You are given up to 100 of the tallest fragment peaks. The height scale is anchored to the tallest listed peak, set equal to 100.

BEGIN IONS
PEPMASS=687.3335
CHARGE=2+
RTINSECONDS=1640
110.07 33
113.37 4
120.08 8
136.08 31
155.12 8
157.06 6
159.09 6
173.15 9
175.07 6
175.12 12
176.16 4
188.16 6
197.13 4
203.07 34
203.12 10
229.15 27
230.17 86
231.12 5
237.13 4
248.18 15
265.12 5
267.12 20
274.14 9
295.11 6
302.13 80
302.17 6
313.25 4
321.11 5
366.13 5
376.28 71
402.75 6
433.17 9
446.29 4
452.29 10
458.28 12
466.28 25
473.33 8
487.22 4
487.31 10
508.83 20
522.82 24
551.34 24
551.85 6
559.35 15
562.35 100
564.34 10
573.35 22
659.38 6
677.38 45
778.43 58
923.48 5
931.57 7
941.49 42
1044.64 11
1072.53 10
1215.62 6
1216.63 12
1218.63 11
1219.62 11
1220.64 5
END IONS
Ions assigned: 136.08 is imm(Y), 159.09 is imm(W), 175.07 is a2, 203.07 is b2, 203.12 is int. VM-CO, 230.17 is cleaved tag, 231.12 is int. VM, 237.13 is int. YT-CO, 265.12 is int. YT, 267.12 is int. MY-CO, 274.14 is a3, 295.11 is int. MY, 302.13 is b3, 376.28 is y1, 433.17 is b4, 562.35 is y2, 677.38 is y3, 778.43 is y4, 923.48 is y5-H2O, 941.49 is y5, 1072.53 is y6
Sequences that fit: {"SDVMYTDWK(+229.16)": 0.99}
Modified residues: a TMT 6/10/11-plex tag on K9
Precursor error: -0.8 ppm
Share of listed intensity explained: 60%
Backbone bonds with an ion: 7 of 8
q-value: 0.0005
Protein match: Alpha-1-acid glycoprotein 2 (ORM2, P19652)
Position in protein: 171-179
Species: Homo sapiens
Neutral mass: 1372.652 Da

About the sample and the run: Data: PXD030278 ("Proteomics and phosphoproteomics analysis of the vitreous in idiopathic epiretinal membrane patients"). The sample is from Homo sapiens. Vitreous lysed with protease and phosphatase inhibitors, acetone-precipitated, trypsin-digested, TMT-labelled, high-pH RP fractionated into 9 fractions, IMAC phosphopeptide enrichment; nanoLC-MS/MS on Orbitrap Exploris 480 with FAIMS, DDA HCD. Sample conditions: material: vitreous humor. The peptides result from digestion with trypsin. Instrument: Orbitrap Exploris 480, HCD.